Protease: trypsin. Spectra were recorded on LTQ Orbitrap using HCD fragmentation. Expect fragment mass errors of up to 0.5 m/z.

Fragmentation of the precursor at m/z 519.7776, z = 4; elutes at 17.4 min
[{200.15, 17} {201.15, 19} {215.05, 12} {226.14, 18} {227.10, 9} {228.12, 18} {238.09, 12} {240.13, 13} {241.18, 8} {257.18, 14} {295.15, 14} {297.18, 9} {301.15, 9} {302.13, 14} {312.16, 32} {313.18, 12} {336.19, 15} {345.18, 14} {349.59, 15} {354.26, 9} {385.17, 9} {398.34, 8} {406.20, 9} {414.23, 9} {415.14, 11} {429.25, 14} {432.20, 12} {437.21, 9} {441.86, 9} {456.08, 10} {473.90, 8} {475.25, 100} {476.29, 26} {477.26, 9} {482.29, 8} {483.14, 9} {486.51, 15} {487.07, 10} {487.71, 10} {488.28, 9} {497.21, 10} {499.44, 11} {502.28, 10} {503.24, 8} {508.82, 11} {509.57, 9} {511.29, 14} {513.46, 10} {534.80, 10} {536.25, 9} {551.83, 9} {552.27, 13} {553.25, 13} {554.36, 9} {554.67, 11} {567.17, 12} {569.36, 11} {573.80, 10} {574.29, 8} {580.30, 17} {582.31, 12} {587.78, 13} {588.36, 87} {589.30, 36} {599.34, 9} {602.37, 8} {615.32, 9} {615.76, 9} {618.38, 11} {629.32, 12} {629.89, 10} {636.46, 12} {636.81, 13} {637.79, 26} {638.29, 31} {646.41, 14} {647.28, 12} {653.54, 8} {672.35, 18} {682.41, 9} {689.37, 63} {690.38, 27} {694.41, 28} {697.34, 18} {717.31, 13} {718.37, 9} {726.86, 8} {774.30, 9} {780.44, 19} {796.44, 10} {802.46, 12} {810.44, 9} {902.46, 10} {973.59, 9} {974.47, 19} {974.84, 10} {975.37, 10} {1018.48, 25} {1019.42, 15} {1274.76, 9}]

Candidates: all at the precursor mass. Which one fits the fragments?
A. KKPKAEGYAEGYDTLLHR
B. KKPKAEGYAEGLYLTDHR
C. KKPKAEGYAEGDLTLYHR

Answer: C

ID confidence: 0.99
Fragment annotation:
240.13 b2-NH3
257.18 b2
295.15 y2-NH3 or y4++
312.16 y2
336.19 b3-H2O
354.26 b3
475.25 y3
476.29 y3 M+1
482.29 b4
551.83 b10++
580.30 b11++
587.78 y10++
588.36 y4
589.30 y4 M+1
638.29 b12++
672.35 y5-NH3
682.41 b6
689.37 y5
690.38 y5 M+1
694.41 b13++
802.46 y6
902.46 b8
973.59 b9
974.47 y8